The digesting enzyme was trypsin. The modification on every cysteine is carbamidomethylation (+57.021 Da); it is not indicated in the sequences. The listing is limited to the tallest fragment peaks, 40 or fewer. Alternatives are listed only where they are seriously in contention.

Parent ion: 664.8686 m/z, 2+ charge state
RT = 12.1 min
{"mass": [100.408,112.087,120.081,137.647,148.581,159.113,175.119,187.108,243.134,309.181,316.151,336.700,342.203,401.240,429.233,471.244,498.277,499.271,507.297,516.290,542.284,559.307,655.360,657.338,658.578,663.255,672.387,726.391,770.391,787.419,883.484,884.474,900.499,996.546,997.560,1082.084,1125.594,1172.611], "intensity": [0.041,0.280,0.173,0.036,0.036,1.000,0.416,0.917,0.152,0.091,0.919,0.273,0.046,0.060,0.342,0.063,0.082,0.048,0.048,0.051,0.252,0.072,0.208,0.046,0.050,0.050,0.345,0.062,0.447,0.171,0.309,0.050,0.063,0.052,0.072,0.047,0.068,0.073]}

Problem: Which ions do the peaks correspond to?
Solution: {"175.119": "y1", "559.307": "y5", "672.387": "y6", "336.700": "y6++", "787.419": "y7", "900.499": "y8", "507.297": "y9++", "187.108": "b2", "316.151": "b3", "429.233": "b4", "884.474": "b9", "542.284": "y5-NH3", "655.360": "y6-NH3", "770.391": "y7-NH3", "883.484": "y8-NH3", "1125.594": "y10-NH3", "159.113": "a2", "401.240": "a4", "243.134": "int(EL)", "342.203": "int(VEL)", "471.244": "int(ELID)", "112.087": "imm R-NH3"}

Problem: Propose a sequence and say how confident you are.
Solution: {"SVELIDIGGNRR": "secure"}

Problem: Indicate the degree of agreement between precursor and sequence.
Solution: Theoretical m/z = 664.8677, thus error = +1.4 ppm.